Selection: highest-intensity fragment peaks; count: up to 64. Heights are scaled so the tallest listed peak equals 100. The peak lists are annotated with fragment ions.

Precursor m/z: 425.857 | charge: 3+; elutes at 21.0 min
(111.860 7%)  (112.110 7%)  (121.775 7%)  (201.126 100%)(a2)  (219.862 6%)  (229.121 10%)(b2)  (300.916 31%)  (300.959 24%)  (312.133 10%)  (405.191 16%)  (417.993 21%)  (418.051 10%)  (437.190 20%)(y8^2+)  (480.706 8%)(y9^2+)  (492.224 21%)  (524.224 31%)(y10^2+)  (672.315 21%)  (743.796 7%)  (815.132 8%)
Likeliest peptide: DLSSHGGNEGM[Oxidation]R
ID confidence: 90%
PTMs: oxidation on M11; Theoretical neutral mass: 1274.5310 Da; Intensity explained: 46%; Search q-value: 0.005; Protein match: DUF975 family protein (RAK27_03410, A0AAW9JYB8); Position in protein: 170-181; Organism: Carnobacterium maltaromaticum; Neutral mass: 1274.549 Da; Order taken from the database: D1-L2, H5-R12

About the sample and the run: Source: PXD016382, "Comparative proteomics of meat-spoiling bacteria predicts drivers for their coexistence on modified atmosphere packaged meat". The protease used was trypsin. Fragment spectra were generated by HCD and measured on Q Exactive HF-X.